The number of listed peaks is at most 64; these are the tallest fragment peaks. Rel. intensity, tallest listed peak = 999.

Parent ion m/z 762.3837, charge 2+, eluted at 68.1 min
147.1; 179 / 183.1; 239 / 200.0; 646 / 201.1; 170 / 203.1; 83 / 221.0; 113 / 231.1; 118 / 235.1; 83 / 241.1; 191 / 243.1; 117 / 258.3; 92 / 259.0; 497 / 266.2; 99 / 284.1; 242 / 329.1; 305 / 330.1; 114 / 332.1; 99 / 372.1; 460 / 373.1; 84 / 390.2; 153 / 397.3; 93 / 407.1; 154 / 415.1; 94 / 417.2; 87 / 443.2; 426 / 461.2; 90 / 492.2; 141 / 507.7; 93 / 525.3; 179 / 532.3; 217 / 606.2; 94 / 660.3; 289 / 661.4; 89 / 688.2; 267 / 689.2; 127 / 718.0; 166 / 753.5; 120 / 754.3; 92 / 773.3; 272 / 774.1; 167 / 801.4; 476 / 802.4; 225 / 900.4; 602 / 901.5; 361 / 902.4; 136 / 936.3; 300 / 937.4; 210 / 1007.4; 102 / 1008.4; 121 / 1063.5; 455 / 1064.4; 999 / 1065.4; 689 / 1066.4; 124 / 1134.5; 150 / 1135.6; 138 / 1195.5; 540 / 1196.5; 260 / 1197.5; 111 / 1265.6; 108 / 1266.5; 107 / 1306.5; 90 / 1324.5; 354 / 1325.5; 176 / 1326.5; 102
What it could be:
- EEMAYVLYQLHK - 0.99
Elemental formula: C70H106N16O20S; Calculated mass: 1522.7490 Da; Mass error: +2.5 ppm; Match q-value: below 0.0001; From protein: SLH domain-containing protein (HMPREF0389_00408, D6GS52); Location: 247-258; Measured neutral mass: 1522.753 Da
Annotation:
y1: 147.1
a2: 231.1
b2: 259.0
y2-18: 266.2
y2: 284.1
b3-18: 372.1
b3-18+i: 373.1
b3: 390.2
y3: 397.3
b4-18: 443.2
b4: 461.2
y4: 525.3
y8^2: 532.3
b5-18: 606.2
precursor-18^2: 753.5
y6: 801.4
y6+i: 802.4
y7: 900.4
y7+i: 901.5
y8: 1063.5
y9: 1134.5
y10: 1265.6
y10+i: 1266.5

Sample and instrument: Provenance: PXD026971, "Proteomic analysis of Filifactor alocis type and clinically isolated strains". The biological material was derived from Filifactor alocis. Conditions of this sample: material: cells; medium: fastidious anaerobe agar; time: 3 days; extract: tryptic digest (PreOmics iST). Enzymatic digestion was performed using trypsin. MS2 spectra: HCD, acquired on Orbitrap Fusion. Expect fragment mass errors of up to 0.5 m/z.